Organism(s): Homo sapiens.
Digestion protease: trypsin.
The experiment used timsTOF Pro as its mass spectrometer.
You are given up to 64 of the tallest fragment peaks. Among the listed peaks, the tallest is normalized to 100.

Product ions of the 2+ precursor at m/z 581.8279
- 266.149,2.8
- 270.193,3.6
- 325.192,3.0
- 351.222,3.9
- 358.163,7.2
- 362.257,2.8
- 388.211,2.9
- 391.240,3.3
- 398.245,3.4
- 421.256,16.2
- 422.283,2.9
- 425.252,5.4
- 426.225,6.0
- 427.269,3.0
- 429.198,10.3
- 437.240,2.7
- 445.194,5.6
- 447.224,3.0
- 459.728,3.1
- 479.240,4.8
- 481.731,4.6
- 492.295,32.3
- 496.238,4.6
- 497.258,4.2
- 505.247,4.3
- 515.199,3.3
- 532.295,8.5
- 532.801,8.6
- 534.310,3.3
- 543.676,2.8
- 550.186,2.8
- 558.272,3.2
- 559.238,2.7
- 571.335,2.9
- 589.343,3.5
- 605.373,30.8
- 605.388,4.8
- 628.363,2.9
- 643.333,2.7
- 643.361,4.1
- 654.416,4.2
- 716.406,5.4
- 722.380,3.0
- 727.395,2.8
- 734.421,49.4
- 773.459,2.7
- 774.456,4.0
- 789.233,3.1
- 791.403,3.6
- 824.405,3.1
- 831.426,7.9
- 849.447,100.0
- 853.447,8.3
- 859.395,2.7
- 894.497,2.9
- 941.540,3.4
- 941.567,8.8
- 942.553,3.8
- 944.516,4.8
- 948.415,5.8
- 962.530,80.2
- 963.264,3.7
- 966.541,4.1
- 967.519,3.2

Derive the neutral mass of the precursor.
First m/z − 1.00728, then × 2: 1161.641 Da.

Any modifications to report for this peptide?
No, there is none to report.

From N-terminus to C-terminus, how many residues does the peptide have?
Its length is 10 residues.

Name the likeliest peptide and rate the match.
SLLDELAFVR, probability 99%

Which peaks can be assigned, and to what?
y3 (421.256) | y4 (492.295) | y5 (605.373) | y6 (734.421) | y7 (849.447) | y8 (962.530) | b5 (558.272) | y6-H2O (716.406) | y8-H2O (944.516) | int(LDE) (358.163) | int(DELA) (429.198)

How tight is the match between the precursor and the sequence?
Using the theoretical m/z of 581.8270, one obtains an error of +1.6 ppm.

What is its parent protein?
Alpha-internexin (INA, Q16352), residues 219 to 228.

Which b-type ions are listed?
b5.

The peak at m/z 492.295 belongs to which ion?
m/z: 492.295 | Ion: y4 | Description: the last 4 residues (AFVR), charge 1+